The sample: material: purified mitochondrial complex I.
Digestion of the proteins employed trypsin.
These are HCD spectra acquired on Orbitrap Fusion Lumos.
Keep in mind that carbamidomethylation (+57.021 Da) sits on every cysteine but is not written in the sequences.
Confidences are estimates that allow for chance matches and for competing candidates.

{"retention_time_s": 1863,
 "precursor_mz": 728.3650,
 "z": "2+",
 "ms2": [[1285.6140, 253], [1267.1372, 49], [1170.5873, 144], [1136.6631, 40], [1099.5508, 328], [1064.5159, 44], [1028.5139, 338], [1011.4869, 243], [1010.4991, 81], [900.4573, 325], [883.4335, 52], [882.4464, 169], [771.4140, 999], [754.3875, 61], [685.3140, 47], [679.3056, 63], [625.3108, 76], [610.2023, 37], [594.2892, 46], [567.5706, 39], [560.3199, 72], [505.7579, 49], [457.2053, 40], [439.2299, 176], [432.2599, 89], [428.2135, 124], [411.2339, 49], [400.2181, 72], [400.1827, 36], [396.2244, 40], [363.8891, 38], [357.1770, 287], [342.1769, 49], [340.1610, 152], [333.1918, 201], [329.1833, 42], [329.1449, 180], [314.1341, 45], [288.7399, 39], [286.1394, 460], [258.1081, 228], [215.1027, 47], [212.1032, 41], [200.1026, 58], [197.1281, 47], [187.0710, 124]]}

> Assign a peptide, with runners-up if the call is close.
1. AVDAAQEPNQVWK (0.99)

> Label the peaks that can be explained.
y6+ at 771.4140, b3+ at 286.1394, y8+ at 1028.5139, y9+ at 1099.5508, y7+ at 900.4573, b4+ at 357.1770, y11+ at 1285.6140, y8-NH3+ at 1011.4869, int. QE at 258.1081, y2+ at 333.1918, int. AQE at 329.1449, int. PNQV at 439.2299, y7-H2O+ at 882.4464, int. PNQ at 340.1610, y10+ at 1170.5873, int. DA at 187.0710, b5+ at 428.2135, y3+ at 432.2599, y8-H2O+ at 1010.4991, int. PNQVW at 625.3108, y4+ at 560.3199, a5+ at 400.2181, y6-NH3+ at 754.3875, int. AQ at 200.1026, y7-NH3+ at 883.4335, y8-H2O++ at 505.7579, int. NQV at 342.1769, b7+ at 685.3140, int. VD at 215.1027, a4+ at 329.1833, int. PN at 212.1032, int. AAQE at 400.1827